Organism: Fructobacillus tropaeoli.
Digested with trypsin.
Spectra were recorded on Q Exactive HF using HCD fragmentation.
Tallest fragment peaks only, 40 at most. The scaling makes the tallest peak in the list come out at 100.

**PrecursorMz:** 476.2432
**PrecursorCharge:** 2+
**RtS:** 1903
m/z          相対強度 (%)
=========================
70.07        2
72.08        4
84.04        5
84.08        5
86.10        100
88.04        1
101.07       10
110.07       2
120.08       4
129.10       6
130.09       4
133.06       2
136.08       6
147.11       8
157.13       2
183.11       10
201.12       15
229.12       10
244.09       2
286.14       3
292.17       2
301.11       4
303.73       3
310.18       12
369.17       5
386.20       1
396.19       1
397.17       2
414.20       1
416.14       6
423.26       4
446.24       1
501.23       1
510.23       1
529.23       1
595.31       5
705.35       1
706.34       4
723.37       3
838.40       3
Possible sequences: {"DIQVAYDK": 0.85, "DIQVADYK": 0.05}
PTMs: none | Formula: C42H66N10O15 | Theoretical neutral mass: 950.4709 Da | Cleavages seen: 3 of 7 | Measured neutral mass: 950.472 Da
Fragment annotation for the first candidate: immonium L/I 86.10, a2 201.12, b2 229.12, immonium Q 101.07, y1 147.11, immonium Y 136.08, y1-H2O 129.10, y5 595.31, immonium Q-NH3 84.04, immonium K-NH3 84.08, immonium V 72.08, y1-NH3 130.09, y6-NH3 706.34, y6 723.37, y6-H2O 705.35, a1 88.04